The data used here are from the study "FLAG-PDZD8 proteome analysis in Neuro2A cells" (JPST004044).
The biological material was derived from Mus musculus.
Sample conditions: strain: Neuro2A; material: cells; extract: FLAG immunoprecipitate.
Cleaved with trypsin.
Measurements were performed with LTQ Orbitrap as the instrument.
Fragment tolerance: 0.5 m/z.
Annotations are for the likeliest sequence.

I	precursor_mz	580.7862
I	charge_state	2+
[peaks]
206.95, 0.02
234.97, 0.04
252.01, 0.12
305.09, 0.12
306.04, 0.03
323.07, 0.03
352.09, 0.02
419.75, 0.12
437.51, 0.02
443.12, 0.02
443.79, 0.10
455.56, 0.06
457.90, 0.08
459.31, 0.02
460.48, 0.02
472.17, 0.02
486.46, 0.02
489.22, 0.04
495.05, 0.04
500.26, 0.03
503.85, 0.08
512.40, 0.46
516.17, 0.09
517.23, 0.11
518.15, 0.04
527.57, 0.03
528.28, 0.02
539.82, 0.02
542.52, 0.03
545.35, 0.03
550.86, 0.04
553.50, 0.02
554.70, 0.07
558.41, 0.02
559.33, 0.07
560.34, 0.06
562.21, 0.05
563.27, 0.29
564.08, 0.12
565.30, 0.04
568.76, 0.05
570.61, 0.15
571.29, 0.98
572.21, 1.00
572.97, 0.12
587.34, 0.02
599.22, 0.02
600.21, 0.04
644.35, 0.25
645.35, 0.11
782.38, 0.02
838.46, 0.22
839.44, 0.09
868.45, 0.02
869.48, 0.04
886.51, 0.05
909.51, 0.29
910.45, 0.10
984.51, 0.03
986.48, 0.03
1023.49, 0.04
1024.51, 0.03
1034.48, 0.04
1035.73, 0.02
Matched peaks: y4 (459.31); y5 +G (516.17); y6 +A (587.34); y7 +G (644.35); y8 +H[Carbamidomethyl] (838.46); y8 2+ (419.75); y9 +A (909.51); y10 +N (1023.49); y10 2+ (512.40); b2 +HN (252.01); b4 +AH[Carbamidomethyl] (517.23); b10 (986.48); b3-H2O (305.09); b4-NH3 (500.26); a4 (489.22); p-H2O 2+ (572.21); b4 isotope (518.15); y8 isotope (839.44); y9 isotope (910.45); y10 isotope (1024.51)
Suggested sequence: HNAH[Carbamidomethyl]GAGNGLR (75%); else something unlisted (25%)
Precursor neutral mass: 1159.558 Da